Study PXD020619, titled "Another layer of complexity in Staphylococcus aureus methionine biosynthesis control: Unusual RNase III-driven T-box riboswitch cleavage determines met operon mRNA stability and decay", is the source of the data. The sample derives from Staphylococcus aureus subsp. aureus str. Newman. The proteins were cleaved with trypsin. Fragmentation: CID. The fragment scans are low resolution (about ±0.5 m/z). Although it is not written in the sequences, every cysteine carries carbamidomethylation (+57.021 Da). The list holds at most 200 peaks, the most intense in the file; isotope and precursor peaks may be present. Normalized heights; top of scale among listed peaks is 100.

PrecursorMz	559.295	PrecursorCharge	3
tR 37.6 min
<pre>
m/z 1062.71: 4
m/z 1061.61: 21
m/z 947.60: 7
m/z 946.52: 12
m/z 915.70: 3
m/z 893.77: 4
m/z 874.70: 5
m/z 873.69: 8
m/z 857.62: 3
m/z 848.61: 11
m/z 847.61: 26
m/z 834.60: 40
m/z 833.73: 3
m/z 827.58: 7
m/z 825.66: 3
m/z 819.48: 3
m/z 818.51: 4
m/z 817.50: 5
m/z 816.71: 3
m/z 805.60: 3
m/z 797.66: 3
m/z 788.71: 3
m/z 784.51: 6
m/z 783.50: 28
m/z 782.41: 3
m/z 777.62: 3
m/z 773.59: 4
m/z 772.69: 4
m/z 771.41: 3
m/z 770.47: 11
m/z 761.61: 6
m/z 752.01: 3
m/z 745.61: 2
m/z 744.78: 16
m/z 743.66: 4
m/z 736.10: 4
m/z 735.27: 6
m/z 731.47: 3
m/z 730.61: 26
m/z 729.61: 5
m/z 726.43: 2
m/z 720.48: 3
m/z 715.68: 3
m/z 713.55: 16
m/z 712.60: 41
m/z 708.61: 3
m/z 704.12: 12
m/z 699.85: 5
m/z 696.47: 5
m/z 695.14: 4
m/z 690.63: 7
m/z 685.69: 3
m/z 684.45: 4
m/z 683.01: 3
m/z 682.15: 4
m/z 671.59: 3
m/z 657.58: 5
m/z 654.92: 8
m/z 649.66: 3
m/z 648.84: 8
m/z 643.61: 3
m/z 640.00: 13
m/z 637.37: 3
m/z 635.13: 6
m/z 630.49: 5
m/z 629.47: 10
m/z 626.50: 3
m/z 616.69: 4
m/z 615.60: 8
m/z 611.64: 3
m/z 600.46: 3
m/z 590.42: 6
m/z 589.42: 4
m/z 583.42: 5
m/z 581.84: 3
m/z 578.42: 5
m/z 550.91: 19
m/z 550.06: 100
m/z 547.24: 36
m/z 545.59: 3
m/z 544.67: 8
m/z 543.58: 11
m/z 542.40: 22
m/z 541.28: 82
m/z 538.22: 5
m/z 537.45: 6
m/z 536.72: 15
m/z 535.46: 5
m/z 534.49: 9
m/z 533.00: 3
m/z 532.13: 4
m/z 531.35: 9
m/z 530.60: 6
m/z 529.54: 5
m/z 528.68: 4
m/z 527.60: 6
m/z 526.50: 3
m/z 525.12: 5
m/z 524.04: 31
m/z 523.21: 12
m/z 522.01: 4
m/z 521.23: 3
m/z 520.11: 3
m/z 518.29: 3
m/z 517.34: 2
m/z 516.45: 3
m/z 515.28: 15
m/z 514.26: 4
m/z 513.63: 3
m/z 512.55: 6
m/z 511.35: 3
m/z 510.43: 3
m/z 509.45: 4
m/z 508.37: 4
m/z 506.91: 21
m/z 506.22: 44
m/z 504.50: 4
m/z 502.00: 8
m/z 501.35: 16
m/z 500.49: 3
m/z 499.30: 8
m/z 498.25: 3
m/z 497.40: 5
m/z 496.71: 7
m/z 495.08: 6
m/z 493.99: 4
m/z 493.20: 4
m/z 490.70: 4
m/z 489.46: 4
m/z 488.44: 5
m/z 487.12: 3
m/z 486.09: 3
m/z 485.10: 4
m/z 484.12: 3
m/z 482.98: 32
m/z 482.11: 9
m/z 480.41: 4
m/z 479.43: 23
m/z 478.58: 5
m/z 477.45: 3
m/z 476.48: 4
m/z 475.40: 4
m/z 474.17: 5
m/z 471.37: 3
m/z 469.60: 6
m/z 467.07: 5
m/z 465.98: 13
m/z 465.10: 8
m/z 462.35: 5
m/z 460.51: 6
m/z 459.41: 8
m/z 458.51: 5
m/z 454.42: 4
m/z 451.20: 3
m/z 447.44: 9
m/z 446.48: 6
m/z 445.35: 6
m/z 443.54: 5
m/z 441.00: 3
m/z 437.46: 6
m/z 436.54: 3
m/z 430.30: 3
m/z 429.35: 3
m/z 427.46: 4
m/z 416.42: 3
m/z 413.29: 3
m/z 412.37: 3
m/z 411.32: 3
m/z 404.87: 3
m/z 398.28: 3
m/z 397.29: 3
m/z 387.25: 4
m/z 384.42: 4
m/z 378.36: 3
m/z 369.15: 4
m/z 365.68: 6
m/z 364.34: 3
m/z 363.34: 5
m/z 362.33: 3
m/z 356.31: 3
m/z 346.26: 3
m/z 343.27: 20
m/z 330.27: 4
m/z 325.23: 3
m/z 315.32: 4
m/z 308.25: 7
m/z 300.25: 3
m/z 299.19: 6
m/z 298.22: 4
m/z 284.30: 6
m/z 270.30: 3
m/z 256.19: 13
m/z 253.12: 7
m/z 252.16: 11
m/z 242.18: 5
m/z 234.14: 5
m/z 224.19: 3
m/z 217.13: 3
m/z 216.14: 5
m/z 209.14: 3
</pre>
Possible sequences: {"GMVR(+10)EEAYDK(+8)VQPK(+8)": "confident"}
Formula: C53[13C]18H116N12[15N]8O23S
Calculated mass: 1674.8610 Da
Share of listed intensity explained: 21%
Cleavages seen: 8 of 13
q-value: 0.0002
From protein: Adenylosuccinate lyase (purB, Q99SX9)
Organism: Staphylococcus aureus
Residues the ladder does not order: G1-M2, V3-E5, V11-Q12, P13-K14
Assigned peaks: 252.16 -> y2; 447.44 -> y7^2; 479.43 -> y4; 480.41 -> y4 M+1; 482.98 -> y8^2; 531.35 -> b9^2; 547.24 -> y9^2; 583.42 -> b5; 615.60 -> y5; 616.69 -> y5 M+1; 640.00 -> b11-H2O^2; 704.12 -> b12-H2O^2; 712.60 -> b6 or y6-H2O; 730.61 -> y6; 731.47 -> y6 M+1; 744.78 -> y12^2; 783.50 -> b7; 784.51 -> b7 M+1; 946.52 -> b8; 947.60 -> b8 M+1; 1061.61 -> b9; 1062.71 -> b9 M+1